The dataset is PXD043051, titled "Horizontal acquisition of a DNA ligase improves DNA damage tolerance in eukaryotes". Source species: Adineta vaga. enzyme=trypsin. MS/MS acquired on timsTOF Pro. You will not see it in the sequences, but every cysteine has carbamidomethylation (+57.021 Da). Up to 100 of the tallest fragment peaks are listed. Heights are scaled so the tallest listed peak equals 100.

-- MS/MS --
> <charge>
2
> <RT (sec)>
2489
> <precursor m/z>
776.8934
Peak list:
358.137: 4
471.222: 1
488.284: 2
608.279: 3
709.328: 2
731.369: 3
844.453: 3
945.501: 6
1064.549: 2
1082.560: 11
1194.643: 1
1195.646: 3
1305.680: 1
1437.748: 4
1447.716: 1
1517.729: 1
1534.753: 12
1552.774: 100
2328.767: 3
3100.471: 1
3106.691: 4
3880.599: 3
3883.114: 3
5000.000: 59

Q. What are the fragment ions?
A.
358.137,b3+
471.222,b4+
488.284,y4+
608.279,b5+
709.328,b6+
731.369,y6+
844.453,y7+
945.501,y8+
1064.549,y9-H2O+
1082.560,y9+
1195.646,y10+
1437.748,y12+
1552.774,p+

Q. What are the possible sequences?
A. DNQIHTLQDEIAR
Probability correct: 99%

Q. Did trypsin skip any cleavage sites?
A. There are none.

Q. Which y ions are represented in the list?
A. y4, y6, y7, y8, y9, y10 and y12.